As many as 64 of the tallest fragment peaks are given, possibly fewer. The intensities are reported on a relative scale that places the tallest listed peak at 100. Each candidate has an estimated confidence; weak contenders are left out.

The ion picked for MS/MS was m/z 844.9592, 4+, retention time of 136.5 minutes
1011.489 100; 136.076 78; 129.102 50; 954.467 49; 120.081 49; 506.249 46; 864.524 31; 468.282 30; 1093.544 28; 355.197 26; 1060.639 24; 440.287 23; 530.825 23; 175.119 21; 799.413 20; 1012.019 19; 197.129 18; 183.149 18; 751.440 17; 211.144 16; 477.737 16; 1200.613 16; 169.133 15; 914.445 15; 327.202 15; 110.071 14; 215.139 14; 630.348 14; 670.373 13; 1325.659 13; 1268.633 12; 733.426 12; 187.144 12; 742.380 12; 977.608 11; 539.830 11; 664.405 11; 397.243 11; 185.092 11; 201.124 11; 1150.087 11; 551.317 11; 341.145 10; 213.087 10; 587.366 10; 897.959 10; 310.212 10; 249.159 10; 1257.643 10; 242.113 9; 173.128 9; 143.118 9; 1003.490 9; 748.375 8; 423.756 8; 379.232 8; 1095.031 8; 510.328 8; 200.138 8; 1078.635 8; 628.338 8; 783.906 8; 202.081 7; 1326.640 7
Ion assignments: {"y(1)": 175.119, "y(4)": 670.373, "y(5)": 799.413, "y(6)": 914.445, "y(7)": 1011.489, "y(7)++": 506.249, "y(10)": 1325.659, "y(12)++": 783.906, "y(14)++": 897.959, "y(16)++": 1012.019, "y(17)++": 1093.544, "y(18)++": 1150.087, "y(19)++": 1200.613, "b(2)": 211.144, "b(4)": 355.197, "b(5)": 468.282, "b(7)": 664.405, "b(8)": 751.440, "b(9)": 864.524, "b(10)": 977.608, "b(11)": 1078.635, "y(16)-NH3++": 1003.490, "b(8)-H2O": 733.426, "b(11)-H2O": 1060.639, "a(2)": 183.149, "a(4)": 327.202, "a(5)": 440.287, "internal PV-CO": 169.133, "internal SL-CO": 173.128, "internal PS": 185.092, "internal LT-CO": 187.144, "internal PV": 197.129, "internal SL": 201.124, "internal SN": 202.081, "internal PD": 213.087, "internal LT": 215.139, "internal PSG": 242.113, "internal LPV": 310.212, "internal LPVS": 397.243, "internal PVSLL": 510.328, "internal PSGLPV": 551.317, "F immonium": 120.081, "Y immonium": 136.076}
Match: LPSGLPVSLLTLYLDNNKISNIPDEYFK(+57.02)R
Certainty: moderate
Precursor neutral mass: 3375.808 Da

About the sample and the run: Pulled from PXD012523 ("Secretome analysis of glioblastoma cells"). Species of origin: Homo sapiens. Sample conditions: strain: LN308 glioblastoma cell line; material: conditioned medium (secretome); medium: serum-free DMEM; extract: ethanol-precipitated proteins, tryptic digest. The digestion used trypsin. MS instrument: Q Exactive | fragmentation: HCD.